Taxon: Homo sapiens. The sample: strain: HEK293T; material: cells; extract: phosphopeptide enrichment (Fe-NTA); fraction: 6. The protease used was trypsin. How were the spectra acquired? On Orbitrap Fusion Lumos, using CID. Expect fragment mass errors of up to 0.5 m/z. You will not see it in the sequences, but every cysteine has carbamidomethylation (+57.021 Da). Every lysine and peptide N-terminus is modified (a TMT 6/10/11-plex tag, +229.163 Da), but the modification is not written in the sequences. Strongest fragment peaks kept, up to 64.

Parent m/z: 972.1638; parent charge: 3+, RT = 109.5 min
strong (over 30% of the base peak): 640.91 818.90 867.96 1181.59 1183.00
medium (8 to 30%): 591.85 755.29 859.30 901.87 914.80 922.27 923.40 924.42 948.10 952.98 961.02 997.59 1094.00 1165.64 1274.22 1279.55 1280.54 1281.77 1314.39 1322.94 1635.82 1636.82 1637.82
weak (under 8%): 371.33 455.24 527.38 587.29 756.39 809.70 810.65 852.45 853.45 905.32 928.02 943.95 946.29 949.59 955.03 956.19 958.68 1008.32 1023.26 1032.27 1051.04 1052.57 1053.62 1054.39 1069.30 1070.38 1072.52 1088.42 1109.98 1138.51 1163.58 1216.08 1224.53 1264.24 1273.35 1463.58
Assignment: AILLPDLSEPNNEPLFS(ph)PASEVPR, probability 0.98
Modified residues: phosphorylation on S17; Chemical formula: C125[13C]4H206N30[15N]O43P; Precursor mass error: -1.1 ppm; Cleavages seen: 10 of 23; Protein's organism: Homo sapiens; Order taken from the database: A1-L3, L4-D6, L7-S8, E9-P10, N11-E13, P14-L15, P18-A19, S20-E21, V22-R24
Explained peaks: 371.33 -> y3, 587.29 -> y5, 755.29 -> y7, 922.27 -> y8, 1069.30 -> y9, 1279.55 -> y11, 1636.82 -> y14, 527.38 -> b3, 852.45 -> b6, 1052.57 -> b8, 1635.82 -> b13, 905.32 -> y8-NH3, 1163.58 -> b9-H2O, 1273.35 -> b22-H3PO4++, 818.90 -> y14++ or b13++, 1181.59 -> b9 or y11-H3PO4, 756.39 -> y7 13C, 853.45 -> b6 13C, 923.40 -> y8 13C, 1070.38 -> y9 13C, 1637.82 -> y14 13C